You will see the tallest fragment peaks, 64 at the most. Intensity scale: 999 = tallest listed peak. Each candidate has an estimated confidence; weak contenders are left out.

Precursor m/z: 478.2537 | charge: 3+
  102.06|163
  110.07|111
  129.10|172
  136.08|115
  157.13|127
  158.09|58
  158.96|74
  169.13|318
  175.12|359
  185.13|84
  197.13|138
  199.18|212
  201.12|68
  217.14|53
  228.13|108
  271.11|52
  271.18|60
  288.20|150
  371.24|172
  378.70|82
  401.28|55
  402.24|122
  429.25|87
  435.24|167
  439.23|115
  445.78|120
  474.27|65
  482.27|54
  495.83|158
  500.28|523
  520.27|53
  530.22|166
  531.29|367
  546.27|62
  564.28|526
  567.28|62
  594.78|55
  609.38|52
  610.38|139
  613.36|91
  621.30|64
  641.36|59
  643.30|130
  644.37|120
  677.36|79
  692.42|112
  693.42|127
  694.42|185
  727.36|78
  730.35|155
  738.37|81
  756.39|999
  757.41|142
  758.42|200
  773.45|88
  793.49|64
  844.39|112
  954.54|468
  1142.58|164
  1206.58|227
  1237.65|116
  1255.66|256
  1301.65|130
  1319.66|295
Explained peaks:
- 102.06: imm E
- 158.09: y1-NH3
- 175.12: y1
- 199.18: a2
- 271.18: y2-NH3
- 288.20: y2
- 371.24: y3-CH4SO
- 378.70: b6(2+)
- 435.24: y3
- 500.28: y4-CH4SO
- 530.22: int REED
- 546.27: y4-H2O
- 564.28: y4
- 594.78: y9-H2O(2+)
- 613.36: a5
- 621.30: b10-NH3(2+)
- 641.36: b5
- 677.36: y5
- 738.37: b6-H2O
- 756.39: b6
- 1142.58: y9-CH4SO
- 1206.58: y9
- 1255.66: y10-CH4SO
- 1301.65: y10-H2O
- 1319.66: y10
ID: LIREEDIEM(+15.99)IR
Confidence: 99%
Competing matches: -
Chemical formula: C60H105N17O21S; Theoretical neutral mass: 1431.7392 Da; Precursor mass error: +0.1 ppm; Matched intensity: 51%; Bond coverage: 8 of 10; Protein's organism: Candidatus Nitrosocaldus; Neutral mass: 1431.739 Da

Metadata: In terms of species, the sample is from Candidatus Nitrosocaldus cavascurensis. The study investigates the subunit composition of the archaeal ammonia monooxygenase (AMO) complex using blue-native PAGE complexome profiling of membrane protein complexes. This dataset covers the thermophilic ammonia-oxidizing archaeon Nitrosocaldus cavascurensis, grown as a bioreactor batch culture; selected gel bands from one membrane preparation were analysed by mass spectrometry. Protease for the digest: trypsin. Acquired on Q Exactive HF. Where isotope peaks gave a fragment's charge, it was converted to its singly charged m/z.